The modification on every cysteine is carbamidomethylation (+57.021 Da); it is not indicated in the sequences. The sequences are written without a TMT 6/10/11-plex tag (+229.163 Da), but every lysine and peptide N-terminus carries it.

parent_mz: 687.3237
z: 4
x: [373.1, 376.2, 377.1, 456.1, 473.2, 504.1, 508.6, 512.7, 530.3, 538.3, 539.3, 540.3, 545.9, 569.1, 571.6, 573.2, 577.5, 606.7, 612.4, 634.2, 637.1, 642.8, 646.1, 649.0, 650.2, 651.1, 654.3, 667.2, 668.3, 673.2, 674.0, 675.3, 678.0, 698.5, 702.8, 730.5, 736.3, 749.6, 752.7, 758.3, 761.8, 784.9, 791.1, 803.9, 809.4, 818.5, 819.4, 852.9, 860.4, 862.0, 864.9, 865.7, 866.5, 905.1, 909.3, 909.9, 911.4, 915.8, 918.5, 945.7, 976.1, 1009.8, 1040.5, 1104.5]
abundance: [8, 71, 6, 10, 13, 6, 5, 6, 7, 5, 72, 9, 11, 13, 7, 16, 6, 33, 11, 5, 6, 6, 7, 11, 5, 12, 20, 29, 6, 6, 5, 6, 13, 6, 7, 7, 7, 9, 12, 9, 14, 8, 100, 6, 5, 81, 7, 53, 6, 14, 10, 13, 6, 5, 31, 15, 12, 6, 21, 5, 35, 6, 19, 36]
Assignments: y(1) at 376.2, y(2) at 539.3, y(3) at 667.2, y(5) at 911.4, b(7) 2+ at 473.2, b(12) 2+ at 761.8, b(13) 2+ at 818.5, b(14) 2+ at 862.0, b(15) 2+ at 918.5, b(16) 2+ at 976.1, b(17) 2+ at 1040.5, b(18) 2+ at 1104.5, b(10)-H3PO4 2+ at 571.6, b(12)-H2O 2+ at 752.7, b(15)-H2O 2+ at 909.3, b(14)-H2O 2+ or y(13)-H3PO4 2+ at 852.9, y(1) M+1 at 377.1, y(2) M+1 at 540.3, y(3) M+1 at 668.3
Best candidate: RTGSNISGAS[+79.9663]S[+79.9663]DISLDEQYK
Reliability: medium
Close rivals: RTGSNIS[+79.9663]GASS[+79.9663]DISLDEQYK (very low)
These differ only in where the modification sits.
Organism: Homo sapiens; Neutral mass: 2745.266 Da

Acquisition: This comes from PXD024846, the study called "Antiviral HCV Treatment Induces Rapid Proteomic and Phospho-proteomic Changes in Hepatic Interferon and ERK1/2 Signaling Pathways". organism=Homo sapiens. Sample details: material: liver biopsy; clinical group: chronic hepatitis C virus infection; treatment: before and after direct-acting antiviral therapy mixed in TMT plex. MS/MS acquired on Orbitrap Fusion. Fragment masses are of low resolution, good to about 0.5 m/z.